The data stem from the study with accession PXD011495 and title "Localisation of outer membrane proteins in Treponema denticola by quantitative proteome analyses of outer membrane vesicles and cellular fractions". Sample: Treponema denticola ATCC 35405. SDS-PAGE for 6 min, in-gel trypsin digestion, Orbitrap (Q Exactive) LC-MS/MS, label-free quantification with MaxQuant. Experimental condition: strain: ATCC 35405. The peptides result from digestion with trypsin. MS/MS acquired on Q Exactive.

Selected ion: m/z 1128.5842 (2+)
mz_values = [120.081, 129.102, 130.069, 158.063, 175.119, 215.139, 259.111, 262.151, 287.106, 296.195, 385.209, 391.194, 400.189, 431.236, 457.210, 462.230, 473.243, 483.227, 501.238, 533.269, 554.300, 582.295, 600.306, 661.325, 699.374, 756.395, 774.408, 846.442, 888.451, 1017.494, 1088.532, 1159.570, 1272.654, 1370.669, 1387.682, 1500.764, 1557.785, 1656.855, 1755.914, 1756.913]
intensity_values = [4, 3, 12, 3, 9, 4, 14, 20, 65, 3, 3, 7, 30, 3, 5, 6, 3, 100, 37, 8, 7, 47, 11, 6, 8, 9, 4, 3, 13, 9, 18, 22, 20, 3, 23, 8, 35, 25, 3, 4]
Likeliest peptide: [Delta:H(2)C(2)]-MELTVVGIDIAAENLQAAESR
Estimated confidence: good
Modifications: an acetaldehyde adduct on the N-terminus; Share of listed intensity explained: 95%; Protein match: Flagellin (TDE_1477, Q73MN1); Residues whose order the peaks leave open: none
Fragment matches: 130.069 = a1; 158.063 = b1; 175.119 = y1; 215.139 = internal LT; 259.111 = a2; 262.151 = y2; 287.106 = b2; 385.209 = internal VGID; 391.194 = y3; 400.189 = b3; 462.230 = y4; 473.243 = a4; 483.227 = b4-H2O; 501.238 = b4; 533.269 = y5; 582.295 = b5-H2O; 600.306 = b5; 661.325 = y6; 699.374 = b6; 756.395 = b7; 774.408 = y7; 888.451 = y8; 1017.494 = y9; 1088.532 = y10; 1159.570 = y11; 1272.654 = y12; 1387.682 = y13; 1500.764 = y14; 1557.785 = y15; 1656.855 = y16; 1755.914 = y17; 1756.913 = y17 M+1